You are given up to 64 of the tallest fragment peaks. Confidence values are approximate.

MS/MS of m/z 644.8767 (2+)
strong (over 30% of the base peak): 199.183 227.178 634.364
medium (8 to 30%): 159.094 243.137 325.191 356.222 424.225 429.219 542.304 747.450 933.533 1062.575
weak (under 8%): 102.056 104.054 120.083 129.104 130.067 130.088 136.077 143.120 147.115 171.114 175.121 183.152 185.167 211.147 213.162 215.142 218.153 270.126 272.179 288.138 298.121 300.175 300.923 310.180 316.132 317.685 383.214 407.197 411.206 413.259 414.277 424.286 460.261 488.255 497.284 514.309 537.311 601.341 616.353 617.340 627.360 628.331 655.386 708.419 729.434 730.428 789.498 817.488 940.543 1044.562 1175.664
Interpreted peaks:
- y1 +K, 147.115
- y2 +Y, 310.180
- y3 +N, 424.225
- y4 +I, 537.311
- y5 +P, 634.364
- y5^2, 317.685
- y6 +L, 747.450
- y7 +W, 933.533
- y8 +E, 1062.575
- y9 +L, 1175.664
- b2 +IL, 227.178
- b3 +E, 356.222
- b4 +W, 542.304
- b5 +L, 655.386
- y1-H2O, 129.104
- y1-NH3, 130.088
- y3-NH3, 407.197
- y5-NH3, 617.340
- y6-NH3, 730.428
- y8-H2O, 1044.562
- a2, 199.183
- a4, 514.309
- int LP-CO, 183.152
- int LP, 211.147
- int LE-CO, 215.142
- int LE, 243.137
- int WL-CO, 272.179
- int EW-CO, 288.138
- int EW-H2O, 298.121
- int WL, 300.175
- int EW, 316.132
- int PIN, 325.191
- int LEW-H2O, 411.206
- int LEW, 429.219
- int PINY, 488.255
- imm(E), 102.056
- imm(Y), 136.077
- imm(W), 159.094
Interpretation: ILEWLPINYK
Estimated confidence: 0.99
Modifications: none | Monoisotopic mass: 1287.7227 Da | Precursor mass error: +12.5 ppm | Bonds covered: 9 of 9 | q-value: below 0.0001 | Order taken from the database: none

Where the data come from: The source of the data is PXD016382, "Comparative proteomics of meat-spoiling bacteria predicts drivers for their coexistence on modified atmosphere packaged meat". Recorded for this sample: material: bacterial cells; medium: meat simulation medium; time: exponential growth phase. Protein cleavage by trypsin. MS2 spectra: HCD, acquired on Q Exactive HF-X.